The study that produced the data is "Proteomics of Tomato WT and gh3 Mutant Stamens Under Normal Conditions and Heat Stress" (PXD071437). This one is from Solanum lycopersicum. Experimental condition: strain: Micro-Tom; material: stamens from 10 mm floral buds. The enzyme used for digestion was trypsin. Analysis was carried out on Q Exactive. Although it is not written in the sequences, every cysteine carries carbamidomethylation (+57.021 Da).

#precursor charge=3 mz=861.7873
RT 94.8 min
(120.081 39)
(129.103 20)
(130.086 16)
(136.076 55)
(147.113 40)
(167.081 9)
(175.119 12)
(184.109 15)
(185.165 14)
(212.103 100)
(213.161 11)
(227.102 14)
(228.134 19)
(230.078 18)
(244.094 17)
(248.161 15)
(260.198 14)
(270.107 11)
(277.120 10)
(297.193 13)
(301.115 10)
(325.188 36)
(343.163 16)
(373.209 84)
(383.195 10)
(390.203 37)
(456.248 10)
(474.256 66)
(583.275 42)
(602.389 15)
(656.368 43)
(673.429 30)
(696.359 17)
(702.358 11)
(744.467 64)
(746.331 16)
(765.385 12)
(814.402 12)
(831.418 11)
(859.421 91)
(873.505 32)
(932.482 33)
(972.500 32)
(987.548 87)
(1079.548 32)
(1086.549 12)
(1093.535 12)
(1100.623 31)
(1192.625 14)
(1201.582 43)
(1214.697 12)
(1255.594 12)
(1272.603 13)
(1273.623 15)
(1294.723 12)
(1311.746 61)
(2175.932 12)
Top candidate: YPLNEEILNDAPNINEAATQLIK
Assignment confidence: fairly high, 90%
Chemical formula: C114H183N29O39; Backbone bonds with an ion: 15 of 22; Organism: Solanum lycopersicum
Ion assignments: 147.113: y1 | 260.198: y2 | 602.389: y5 | 673.429: y6 | 744.467: y7 | 873.505: y8 | 987.548: y9 | 1100.623: y10 | 1214.697: y11 | 1311.746: y12 | 656.368: y12++ | 746.331: b6 | 859.421: b7 | 972.500: b8 | 1086.549: b9 | 1201.582: b10 | 1272.603: b11 | 129.103: y1-H2O | 130.086: y1-NH3 | 1294.723: y12-NH3 | 1255.594: b11-NH3 | 184.109: int(PN-CO) | 212.103: int(PN) | 228.134: int(LN) | 230.078: int(ND) | 244.094: int(NE) | 301.115: int(NDA) | 325.188: int(PLN) | 343.163: int(LND) | 456.248: int(ILND) | 583.275: int(PLNEE) | 696.359: int(PLNEEI) | 136.076: immonium Y